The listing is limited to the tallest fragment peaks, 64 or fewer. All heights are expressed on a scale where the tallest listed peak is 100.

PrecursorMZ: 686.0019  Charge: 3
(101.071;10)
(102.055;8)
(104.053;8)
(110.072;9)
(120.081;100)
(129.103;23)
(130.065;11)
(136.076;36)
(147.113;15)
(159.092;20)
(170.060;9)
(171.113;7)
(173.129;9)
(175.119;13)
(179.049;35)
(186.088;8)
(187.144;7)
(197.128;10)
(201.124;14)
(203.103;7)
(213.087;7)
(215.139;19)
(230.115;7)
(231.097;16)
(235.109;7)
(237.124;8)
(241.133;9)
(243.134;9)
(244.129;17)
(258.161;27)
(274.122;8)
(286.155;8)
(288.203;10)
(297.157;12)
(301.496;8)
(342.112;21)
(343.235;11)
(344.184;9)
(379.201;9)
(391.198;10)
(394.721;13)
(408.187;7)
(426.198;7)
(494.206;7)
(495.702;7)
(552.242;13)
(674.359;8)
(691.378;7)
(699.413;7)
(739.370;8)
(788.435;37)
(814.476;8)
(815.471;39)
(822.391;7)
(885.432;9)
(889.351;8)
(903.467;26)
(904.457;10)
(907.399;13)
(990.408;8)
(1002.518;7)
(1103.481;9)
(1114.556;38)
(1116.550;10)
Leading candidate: LC(+57.02)YGLNADFVDPAQITMK
Reliability: very high
Other contenders: none
Modified residues: carbamidomethylation on C2 | Molecular formula: C91H142N22O28S2 | Calculated monoisotopic mass: 2054.9805 Da | Share of listed intensity explained: 37% | Protein: Ribonucleoside-diphosphate reductase (RCJMB04_2p9, Q5ZM69) | Neutral mass: 2054.984 Da | Order not shown by the fragments: L1-C2, Y3-G4, L5-D8, F9-V10, A13-I15, T16-M17
Labelled peaks:
- Imm-Q, 101.07
- Imm-M, 104.05
- Imm-F, 120.08
- y(1)-H2O, 129.10
- Imm-Y, 136.08
- y(1), 147.11
- b(2), 274.12
- internal PAQ, 297.16
- y(3), 379.20
- y(7) 2+, 394.72
- b(4), 494.21
- y(6)-NH3, 674.36
- y(6), 691.38
- y(7), 788.44
- y(8), 903.47
- b(8), 907.40

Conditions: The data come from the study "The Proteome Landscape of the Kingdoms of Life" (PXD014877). The sample: organism: Gallus gallus; fraction: high-pH fraction 7. Digested with trypsin. MS instrument: Q Exactive | fragmentation: HCD.